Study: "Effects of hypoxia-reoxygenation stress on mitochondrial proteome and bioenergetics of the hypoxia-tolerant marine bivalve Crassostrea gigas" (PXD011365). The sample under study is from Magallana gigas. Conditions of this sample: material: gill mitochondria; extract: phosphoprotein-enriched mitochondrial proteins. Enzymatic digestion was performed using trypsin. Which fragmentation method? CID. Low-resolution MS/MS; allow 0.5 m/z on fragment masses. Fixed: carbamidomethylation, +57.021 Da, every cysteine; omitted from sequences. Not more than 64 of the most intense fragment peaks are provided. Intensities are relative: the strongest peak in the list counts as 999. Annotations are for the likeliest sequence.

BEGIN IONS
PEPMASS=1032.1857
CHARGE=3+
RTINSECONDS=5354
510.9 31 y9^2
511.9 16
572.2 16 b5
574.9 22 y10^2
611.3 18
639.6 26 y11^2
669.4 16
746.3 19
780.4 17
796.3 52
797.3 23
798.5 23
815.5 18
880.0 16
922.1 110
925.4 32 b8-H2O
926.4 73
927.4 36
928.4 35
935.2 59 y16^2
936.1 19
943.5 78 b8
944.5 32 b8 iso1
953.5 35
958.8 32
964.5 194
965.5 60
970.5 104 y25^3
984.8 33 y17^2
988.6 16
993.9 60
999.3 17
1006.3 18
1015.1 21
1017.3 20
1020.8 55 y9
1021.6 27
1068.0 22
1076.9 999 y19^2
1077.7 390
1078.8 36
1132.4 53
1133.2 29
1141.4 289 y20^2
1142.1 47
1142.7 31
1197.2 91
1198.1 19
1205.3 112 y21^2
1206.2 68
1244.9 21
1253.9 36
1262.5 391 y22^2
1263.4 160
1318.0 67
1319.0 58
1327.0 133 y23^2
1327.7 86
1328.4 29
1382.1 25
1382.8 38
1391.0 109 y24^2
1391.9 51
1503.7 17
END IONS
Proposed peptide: VSQQENQEPSVYDTLVEQPTRPVPTPR
Estimated probability: 0.99
Formula: C133H212N38O47
Calculated monoisotopic mass: 3093.5367 Da
Precursor mass error: -0.5 ppm
Order not shown by the fragments: V1-S2, P9-S10, Y12-V16, P19-R27